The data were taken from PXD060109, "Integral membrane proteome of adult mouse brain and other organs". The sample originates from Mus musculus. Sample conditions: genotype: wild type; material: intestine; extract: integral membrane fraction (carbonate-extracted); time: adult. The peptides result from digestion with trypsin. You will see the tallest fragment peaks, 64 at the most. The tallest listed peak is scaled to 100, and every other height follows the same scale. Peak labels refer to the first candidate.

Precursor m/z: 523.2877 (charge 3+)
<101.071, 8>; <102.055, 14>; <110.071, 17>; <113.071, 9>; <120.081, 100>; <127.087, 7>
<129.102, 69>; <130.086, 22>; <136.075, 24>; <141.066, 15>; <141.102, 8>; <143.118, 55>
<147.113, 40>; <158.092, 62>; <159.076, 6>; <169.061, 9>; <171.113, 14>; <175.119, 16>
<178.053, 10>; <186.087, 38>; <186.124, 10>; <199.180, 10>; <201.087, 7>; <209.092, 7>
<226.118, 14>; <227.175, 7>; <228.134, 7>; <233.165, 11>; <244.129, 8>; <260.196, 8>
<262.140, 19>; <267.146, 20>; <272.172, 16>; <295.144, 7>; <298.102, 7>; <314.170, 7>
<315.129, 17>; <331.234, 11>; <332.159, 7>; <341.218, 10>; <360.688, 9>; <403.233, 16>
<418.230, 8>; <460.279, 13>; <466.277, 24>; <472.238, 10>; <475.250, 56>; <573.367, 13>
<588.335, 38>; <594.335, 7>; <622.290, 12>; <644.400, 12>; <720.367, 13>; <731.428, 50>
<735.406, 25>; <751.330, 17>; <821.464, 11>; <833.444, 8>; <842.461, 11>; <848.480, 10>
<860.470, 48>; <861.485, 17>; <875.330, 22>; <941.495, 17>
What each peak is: Q immonium at 101.071, F immonium at 120.081, y1-H2O at 129.102, y1-NH3 at 130.086, Y immonium at 136.075, y1 at 147.113, b2-H2O at 226.118, int(LGG) at 228.134, b2 at 244.129, y2 at 262.140, b5^2+ at 360.688, y4 at 418.230, y5 at 475.250, y6 at 588.335, b5 at 720.367, y7 at 735.406, b6 at 833.444, y8 at 848.480
Best candidate: DKYK(+57.02)QIFLGGVDK (prob. 0.55); or DK(+57.02)YKQIFLGGVDK (prob. 0.15)
Neutral mass: 1566.841 Da